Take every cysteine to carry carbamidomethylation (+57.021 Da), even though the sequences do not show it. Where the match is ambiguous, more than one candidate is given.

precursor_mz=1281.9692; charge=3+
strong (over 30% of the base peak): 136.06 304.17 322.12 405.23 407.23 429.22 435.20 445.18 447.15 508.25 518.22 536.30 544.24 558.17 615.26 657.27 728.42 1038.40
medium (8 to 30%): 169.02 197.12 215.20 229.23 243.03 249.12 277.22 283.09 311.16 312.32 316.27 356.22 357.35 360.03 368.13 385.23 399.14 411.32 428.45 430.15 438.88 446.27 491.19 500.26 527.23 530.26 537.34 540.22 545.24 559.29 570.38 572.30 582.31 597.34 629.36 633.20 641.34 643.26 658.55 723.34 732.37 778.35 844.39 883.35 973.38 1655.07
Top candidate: ASYITPVPGGVGPM(+15.99)TVATLIENTLQACIEYHDPQGK, probability 0.90
Mods: oxidation on M14; Chemical formula: C169H267N43O55S2; Calculated monoisotopic mass: 3842.8859 Da; Precursor mass error: -0.0 ppm; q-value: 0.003; Precursor neutral mass: 3842.886 Da
Annotated peaks: 136.06 -> immonium Y, 215.20 -> y4^2, 304.17 -> b3-H2O, 322.12 -> b3, 407.23 -> a4, 429.22 -> y4, 430.15 -> y4 M+1, 435.20 -> b4, 508.25 -> a5, 518.22 -> b5-H2O, 527.23 -> y5-NH3, 536.30 -> b5, 537.34 -> b5 M+1, 544.24 -> y5, 615.26 -> b6-H2O, 633.20 -> b6, 723.34 -> y12^2 or b15^2, 732.37 -> b7, 844.39 -> y7, 973.38 -> y8, 1038.40 -> y29^3, 1655.07 -> y31^2

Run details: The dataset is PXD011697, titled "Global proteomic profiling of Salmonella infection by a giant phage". organism=Salmonella phage SPN3US. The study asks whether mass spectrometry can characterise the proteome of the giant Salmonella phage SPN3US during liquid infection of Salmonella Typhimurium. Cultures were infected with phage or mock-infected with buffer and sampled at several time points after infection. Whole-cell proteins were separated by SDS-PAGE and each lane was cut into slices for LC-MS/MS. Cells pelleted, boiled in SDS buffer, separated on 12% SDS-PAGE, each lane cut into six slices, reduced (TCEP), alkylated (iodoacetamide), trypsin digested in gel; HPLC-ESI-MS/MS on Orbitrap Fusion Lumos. Sample details: material: cells; medium: M9CA medium with glucose. Protease used: trypsin. The instrument used was Orbitrap Fusion Lumos. Fragment tolerance: 0.5 m/z.